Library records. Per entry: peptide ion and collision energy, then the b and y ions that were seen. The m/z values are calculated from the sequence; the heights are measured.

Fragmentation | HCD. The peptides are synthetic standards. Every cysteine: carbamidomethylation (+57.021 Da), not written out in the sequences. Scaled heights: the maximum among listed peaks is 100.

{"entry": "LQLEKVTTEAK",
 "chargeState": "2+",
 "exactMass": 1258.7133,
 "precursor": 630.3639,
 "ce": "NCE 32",
 "mz": [147.113, 218.150, 242.150, 347.193, 355.234, 388.729, 448.240, 484.277, 509.793, 573.822, 648.356, 711.440, 776.451, 812.488, 905.494, 1042.578, 1113.615],
 "h": [43, 51, 100, 6, 15, 5, 12, 8, 28, 72, 23, 12, 30, 3, 38, 8, 3],
 "ann": ["y1", "y2", "b2", "y3", "b3", "y7(2+)", "y4", "b4", "y9(2+)", "y10(2+)", "y6", "b6", "y7", "b7", "y8", "b9", "b10"]}

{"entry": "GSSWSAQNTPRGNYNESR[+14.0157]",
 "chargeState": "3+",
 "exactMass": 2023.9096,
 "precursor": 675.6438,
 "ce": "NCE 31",
 "mz": [145.061, 189.135, 276.167, 553.771, 604.294, 661.316, 725.345, 760.864, 796.358, 804.380, 853.380, 897.419, 940.935],
 "h": [2, 1, 6, 8, 5, 12, 19, 38, 4, 100, 1, 21, 8],
 "ann": ["b2", "y1", "y2", "y9(2+)", "y10(2+)", "y11(2+)", "y12(2+)", "y13(2+)", "y6", "y14(2+)", "y7", "y15(2+)", "y16(2+)"]}

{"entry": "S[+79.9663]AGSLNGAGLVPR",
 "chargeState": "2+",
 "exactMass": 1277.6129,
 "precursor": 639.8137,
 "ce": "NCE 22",
 "mz": [175.119, 239.043, 272.172, 296.064, 371.240, 383.096, 484.324, 492.285, 496.180, 520.796, 541.346, 612.383, 669.404, 783.447, 896.531, 983.563, 1007.456],
 "h": [4, 13, 100, 12, 47, 23, 6, 5, 5, 4, 68, 26, 40, 26, 9, 6, 6],
 "ann": ["y1", "b2", "y2", "b3", "y3", "b4", "y4", "y10(2+)", "b5", "y11(2+)", "y5", "y6", "y7", "y8", "y9", "y10", "b11"]}

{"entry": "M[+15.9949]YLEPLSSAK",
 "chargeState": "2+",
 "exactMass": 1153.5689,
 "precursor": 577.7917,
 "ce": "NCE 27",
 "mz": [147.113, 218.150, 301.679, 305.182, 311.106, 392.214, 424.190, 505.298, 553.233, 602.351, 731.393, 844.477, 1007.541],
 "h": [4, 3, 3, 6, 58, 9, 62, 3, 23, 100, 73, 90, 14],
 "ann": ["y1", "y2", "y6(2+)", "y3", "b2", "y4", "b3", "y5", "b4", "y6", "y7", "y8", "y9"]}

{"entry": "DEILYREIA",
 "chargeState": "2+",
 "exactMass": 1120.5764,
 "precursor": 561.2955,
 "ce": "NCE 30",
 "mz": [203.139, 245.077, 358.161, 395.708, 439.261, 460.230, 471.245, 488.283, 651.346, 764.430, 790.409, 877.514, 919.452, 1032.536],
 "h": [3, 100, 33, 2, 2, 2, 5, 13, 68, 97, 4, 37, 28, 3],
 "ann": ["y2", "b2", "b3", "b6(2+)", "y7(2+)", "b7(2+)", "b4", "y4", "y5", "y6", "b6", "y7", "b7", "b8"]}